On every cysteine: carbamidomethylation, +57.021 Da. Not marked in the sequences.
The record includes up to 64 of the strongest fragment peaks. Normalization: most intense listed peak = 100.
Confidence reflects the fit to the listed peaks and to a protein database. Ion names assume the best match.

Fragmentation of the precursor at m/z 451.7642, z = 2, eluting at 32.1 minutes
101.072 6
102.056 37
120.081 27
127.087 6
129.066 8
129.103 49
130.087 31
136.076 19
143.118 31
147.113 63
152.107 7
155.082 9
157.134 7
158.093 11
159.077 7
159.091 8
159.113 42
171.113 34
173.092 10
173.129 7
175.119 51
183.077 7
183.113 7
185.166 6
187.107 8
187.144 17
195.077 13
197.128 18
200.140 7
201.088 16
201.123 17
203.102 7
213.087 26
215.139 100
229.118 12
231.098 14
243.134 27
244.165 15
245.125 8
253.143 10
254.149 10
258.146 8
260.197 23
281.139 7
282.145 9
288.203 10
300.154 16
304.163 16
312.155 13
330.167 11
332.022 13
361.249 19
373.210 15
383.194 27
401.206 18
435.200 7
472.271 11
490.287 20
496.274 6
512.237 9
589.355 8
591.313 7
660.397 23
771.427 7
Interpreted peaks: {"imm E": 102.06, "y1-18": 129.10, "y1-17": 130.09, "y1": 147.11, "a2": 215.14, "b2": 243.13, "y2": 260.20, "internal EAV-18": 282.15, "internal EAV": 300.15, "internal VET-18": 312.16, "internal VET": 330.17, "y3": 361.25, "internal AVET": 401.21, "y4": 490.29, "y5": 589.36, "y6": 660.40, "y7-18": 771.43}
Matches: {"LEAVETIK": "high, 99%"}
Modifications: none
Elemental formula: C40H71N9O14
Monoisotopic mass: 901.5120 Da
Precursor error: +2.0 ppm
Explained intensity: 42%
Backbone bonds with an ion: 6 of 7
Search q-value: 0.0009
Neutral mass: 901.514 Da

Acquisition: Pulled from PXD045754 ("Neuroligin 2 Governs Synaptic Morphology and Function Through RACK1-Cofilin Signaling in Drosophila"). Species sampled: Drosophila melanogaster. Sample details: extract: affinity pull-down. Enzyme: trypsin. The spectra come from Q Exactive, and fragmentation was by HCD.